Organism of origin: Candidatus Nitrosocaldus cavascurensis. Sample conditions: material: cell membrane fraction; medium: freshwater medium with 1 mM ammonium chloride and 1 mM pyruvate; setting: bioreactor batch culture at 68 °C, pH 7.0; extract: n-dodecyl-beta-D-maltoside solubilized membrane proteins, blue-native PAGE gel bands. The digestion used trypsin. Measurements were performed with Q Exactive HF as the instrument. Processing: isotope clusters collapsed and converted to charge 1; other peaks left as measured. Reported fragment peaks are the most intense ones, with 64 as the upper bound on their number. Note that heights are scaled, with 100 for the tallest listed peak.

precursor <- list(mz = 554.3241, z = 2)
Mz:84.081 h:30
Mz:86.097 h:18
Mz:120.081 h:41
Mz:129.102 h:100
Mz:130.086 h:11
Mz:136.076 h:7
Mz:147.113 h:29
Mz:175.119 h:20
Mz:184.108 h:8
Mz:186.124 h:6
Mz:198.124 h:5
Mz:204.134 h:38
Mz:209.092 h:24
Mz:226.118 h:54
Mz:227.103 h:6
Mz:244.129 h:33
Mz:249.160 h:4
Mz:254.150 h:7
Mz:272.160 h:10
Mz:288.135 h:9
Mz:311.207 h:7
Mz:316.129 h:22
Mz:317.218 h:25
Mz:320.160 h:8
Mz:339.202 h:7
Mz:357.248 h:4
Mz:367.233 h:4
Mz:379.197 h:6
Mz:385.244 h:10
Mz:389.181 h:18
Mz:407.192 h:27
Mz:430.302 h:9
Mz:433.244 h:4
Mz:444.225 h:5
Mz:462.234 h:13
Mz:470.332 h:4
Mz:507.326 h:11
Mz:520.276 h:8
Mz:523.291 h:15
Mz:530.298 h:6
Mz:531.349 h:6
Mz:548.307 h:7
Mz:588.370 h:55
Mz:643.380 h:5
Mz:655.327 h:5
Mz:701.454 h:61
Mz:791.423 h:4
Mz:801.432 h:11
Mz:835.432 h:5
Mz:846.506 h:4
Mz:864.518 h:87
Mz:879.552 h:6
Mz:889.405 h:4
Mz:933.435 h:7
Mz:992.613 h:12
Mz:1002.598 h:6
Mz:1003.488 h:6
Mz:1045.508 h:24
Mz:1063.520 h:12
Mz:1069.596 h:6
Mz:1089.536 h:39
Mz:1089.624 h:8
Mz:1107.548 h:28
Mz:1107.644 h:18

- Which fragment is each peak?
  [(147.113, "y1"), (204.134, "y2"), (317.218, "y3"), (430.302, "y4"), (531.349, "y5"), (588.370, "y6"), (701.454, "y7"), (864.518, "y8"), (992.613, "y9"), (244.129, "b2"), (407.192, "b3"), (520.276, "b4"), (791.423, "b7"), (129.102, "y1-H2O"), (130.086, "y1-NH3"), (186.124, "y2-H2O"), (846.506, "y8-H2O"), (226.118, "b2-H2O"), (227.103, "b2-NH3"), (389.181, "b3-H2O"), (379.197, "a3"), (1107.644, "precursor"), (254.150, "int(LGT-H2O)"), (272.160, "int(LGT)"), (385.244, "int(LGTL)"), (84.081, "imm K-NH3"), (86.097, "imm L/I"), (136.076, "imm Y")]

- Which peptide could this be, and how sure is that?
  * DKYLGTLLGK [confident, 99%]

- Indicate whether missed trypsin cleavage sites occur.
  missed=1; after K2.

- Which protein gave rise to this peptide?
  YNCE-like beta-propeller domain-containing protein (NCAV_0415, A0A2K5APS5), residues 323 to 332.